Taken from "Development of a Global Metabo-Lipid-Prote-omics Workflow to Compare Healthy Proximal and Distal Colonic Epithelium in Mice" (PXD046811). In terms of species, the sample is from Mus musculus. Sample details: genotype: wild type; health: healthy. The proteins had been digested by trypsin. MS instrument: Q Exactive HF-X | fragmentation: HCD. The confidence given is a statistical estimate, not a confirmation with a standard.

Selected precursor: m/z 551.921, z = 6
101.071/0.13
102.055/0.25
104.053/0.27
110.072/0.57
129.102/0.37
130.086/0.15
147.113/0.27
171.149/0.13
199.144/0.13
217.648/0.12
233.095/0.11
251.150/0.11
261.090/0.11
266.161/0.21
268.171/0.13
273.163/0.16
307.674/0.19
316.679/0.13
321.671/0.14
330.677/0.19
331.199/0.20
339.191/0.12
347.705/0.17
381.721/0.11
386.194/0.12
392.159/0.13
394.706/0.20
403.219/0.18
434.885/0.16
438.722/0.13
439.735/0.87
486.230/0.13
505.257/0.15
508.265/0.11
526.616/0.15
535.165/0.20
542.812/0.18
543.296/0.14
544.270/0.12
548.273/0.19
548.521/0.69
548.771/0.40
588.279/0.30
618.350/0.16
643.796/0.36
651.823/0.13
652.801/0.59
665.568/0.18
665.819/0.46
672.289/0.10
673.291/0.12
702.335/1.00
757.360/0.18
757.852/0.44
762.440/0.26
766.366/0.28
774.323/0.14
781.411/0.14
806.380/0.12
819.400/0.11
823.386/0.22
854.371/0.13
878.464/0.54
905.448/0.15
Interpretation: MENC[+57.0215]LGDSRHEAEKPETSENTETSGKIEK
Probability: 0.60
Could also be: none of these [0.40]
Ions assigned:
147.113 → y1 +K
331.199 → y6^2+
762.440 → y7 +T
381.721 → y7^2+
261.090 → b2 +ME
535.165 → b4 +NC[+57.0215]
129.102 → y1-18
130.086 → y1-17
233.095 → a2
102.055 → imm E
104.053 → imm M
110.072 → imm H